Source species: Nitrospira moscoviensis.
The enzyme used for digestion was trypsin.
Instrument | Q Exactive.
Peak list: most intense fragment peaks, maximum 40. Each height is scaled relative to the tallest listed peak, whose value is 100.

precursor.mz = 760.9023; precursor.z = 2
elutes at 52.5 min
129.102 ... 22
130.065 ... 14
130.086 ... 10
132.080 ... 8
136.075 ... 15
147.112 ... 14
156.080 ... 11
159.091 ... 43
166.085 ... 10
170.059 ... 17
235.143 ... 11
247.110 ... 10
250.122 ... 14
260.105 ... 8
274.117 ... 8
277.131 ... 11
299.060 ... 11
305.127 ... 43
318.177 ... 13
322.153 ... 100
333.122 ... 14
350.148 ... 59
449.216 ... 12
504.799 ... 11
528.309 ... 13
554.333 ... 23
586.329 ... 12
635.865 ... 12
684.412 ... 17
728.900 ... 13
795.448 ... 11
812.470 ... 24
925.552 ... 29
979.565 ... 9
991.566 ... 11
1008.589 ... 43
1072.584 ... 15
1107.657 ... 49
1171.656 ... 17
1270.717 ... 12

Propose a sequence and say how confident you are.
WYVM[+15.9949]IQRPLGNK, 0.99

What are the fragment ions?
147.112 is y1, 318.177 is y3, 528.309 is y5, 684.412 is y6, 812.470 is y7, 925.552 is y8, 1072.584 is y9, 1171.656 is y10, 586.329 is y10 2+, 350.148 is b2, 449.216 is b3, 129.102 is y1-H2O, 130.086 is y1-NH3, 795.448 is y7-NH3, 1008.589 is y9-CH4SO, 1107.657 is y10-CH4SO, 554.333 is y10-CH4SO 2+, 1270.717 is y11-CH4SO, 322.153 is a2, 728.900 is precursor-CH4SO 2+, 247.110 is int VM[+15.9949], 136.075 is immonium Y, 159.091 is immonium W

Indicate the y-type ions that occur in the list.
y1, y3, y5, y6, y7, y8, y9 and y10.

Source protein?
Putative Nitrite oxidoreductase, cytochrome c containing membrane subunit (NITMOv2_3640, A0A0K2GHE3), residues 496 to 507.